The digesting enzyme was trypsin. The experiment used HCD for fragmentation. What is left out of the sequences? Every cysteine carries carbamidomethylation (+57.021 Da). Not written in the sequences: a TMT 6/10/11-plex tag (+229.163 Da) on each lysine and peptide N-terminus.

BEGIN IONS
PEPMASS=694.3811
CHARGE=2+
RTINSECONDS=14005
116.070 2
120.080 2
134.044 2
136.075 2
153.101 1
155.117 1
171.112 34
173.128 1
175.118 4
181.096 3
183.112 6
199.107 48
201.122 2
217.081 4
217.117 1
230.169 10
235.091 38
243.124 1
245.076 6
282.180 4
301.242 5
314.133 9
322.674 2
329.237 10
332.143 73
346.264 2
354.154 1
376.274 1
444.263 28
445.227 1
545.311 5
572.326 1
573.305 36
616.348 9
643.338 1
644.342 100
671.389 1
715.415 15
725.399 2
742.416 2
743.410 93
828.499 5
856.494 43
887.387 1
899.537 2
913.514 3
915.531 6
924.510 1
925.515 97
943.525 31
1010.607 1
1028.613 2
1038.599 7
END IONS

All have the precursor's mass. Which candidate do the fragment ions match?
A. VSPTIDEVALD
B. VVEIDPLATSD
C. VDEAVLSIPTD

Pick C, VDEAVLSIPTD.

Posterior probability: 0.99
Matched peaks: y1 at 134.044 | int. AV at 171.112 | int. LS-28 at 173.128 | int. PT-18 at 181.096 | int. LS-18 at 183.112 | int. PT at 199.107 | int. LS at 201.122 | y2-18 at 217.081 | cleaved tag at 230.169 | y2 at 235.091 | int. DE at 245.076 | a1 at 301.242 | y3-18 at 314.133 | b1 at 329.237 | y3 at 332.143 | b2 at 444.263 | y4 at 445.227 | a3 at 545.311 | b3 at 573.305 | a4 at 616.348 | b4 at 644.342 | a5 at 715.415 | b5-18 at 725.399 | b5 at 743.410 | a6 at 828.499 | b6 at 856.494 | a7 at 915.531 | b7-18 at 925.515 | b7 at 943.525 | b8-18 at 1038.599